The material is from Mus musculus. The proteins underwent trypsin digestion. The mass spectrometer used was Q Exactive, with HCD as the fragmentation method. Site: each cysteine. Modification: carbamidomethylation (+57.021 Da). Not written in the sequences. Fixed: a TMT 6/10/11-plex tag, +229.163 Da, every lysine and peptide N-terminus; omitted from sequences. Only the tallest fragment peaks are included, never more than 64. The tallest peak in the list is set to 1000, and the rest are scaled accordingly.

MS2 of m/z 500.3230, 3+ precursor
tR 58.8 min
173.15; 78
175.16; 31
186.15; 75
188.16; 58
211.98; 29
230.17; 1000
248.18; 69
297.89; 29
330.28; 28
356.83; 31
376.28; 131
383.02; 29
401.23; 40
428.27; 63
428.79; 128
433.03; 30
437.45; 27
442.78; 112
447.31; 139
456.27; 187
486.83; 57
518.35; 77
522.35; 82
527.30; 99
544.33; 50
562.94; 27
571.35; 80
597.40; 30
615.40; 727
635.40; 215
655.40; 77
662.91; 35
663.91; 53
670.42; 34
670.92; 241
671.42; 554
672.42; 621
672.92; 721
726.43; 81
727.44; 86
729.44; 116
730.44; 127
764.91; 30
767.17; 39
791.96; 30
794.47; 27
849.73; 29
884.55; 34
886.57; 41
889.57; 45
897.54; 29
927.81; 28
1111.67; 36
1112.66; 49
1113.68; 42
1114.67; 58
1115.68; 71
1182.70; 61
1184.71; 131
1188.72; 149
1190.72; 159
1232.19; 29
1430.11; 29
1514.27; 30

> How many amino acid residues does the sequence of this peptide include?
A total of 8 residues.

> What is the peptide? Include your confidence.
PEAKPAAK
Certainty: 0.99

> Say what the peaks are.
intact tag (230.17) | y1 (376.28) | a2 (428.27) | b4²⁺ (442.78) | y2 (447.31) | b2 (456.27) | y5²⁺ (486.83) | y3 (518.35) | y6²⁺ (522.35) | b3 (527.30) | y4-H2O (597.40) | y4 (615.40) | EAKP internal (655.40) | b4 (884.55)